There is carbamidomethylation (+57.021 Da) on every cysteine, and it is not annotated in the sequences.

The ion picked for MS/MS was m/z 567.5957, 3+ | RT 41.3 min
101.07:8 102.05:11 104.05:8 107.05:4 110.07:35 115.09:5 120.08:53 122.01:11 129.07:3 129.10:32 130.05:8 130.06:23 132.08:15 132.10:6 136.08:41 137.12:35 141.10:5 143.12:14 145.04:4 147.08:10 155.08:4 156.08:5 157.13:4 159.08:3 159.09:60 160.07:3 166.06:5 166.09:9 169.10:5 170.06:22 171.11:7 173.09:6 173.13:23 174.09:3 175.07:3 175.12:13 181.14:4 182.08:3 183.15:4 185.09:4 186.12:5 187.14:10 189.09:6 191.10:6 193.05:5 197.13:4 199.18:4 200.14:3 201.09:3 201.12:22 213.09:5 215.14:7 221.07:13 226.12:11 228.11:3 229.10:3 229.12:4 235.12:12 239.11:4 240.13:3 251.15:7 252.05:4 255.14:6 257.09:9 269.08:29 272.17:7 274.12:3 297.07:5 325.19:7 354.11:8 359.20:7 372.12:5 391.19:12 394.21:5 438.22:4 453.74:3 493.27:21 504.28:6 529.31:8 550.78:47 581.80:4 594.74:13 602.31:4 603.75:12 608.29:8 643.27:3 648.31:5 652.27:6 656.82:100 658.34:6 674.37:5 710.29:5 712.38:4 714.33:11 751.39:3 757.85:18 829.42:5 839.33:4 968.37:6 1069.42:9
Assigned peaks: 175.12 [y1 +R]; 272.17 [y2 +P]; 359.20 [y3 +S]; 529.31 [y5 +GI]; 829.42 [y8 +GGW]; 493.27 [y9++ +R]; 550.78 [y10++ +D]; 608.29 [y11++ +D]; 656.82 [y12++ +P]; 438.22 [y12+++]; 714.33 [y13++ +D]; 757.85 [y14++ +S]; 274.12 [b2 +WS]; 255.14 [y2-NH3]; 648.31 [y12-NH3++]; 968.37 [b9-H2O]; 159.09 [W immonium]
Matches:
- WSDPDDRGGWGISPR - 0.99
Mods: none; Chemical formula: C74H105N23O24; Calculated monoisotopic mass: 1699.7703 Da; Error: -2.9 ppm; Intensity explained: 30%; Backbone bonds with an ion: 11 of 14; Precursor neutral mass: 1699.765 Da

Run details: This one is from Homo sapiens. Sample conditions: material: cell lysate; method: SILAC, Q Exactive; silac pair: MCF-10A vs MCF-7. Ions fragmented via HCD.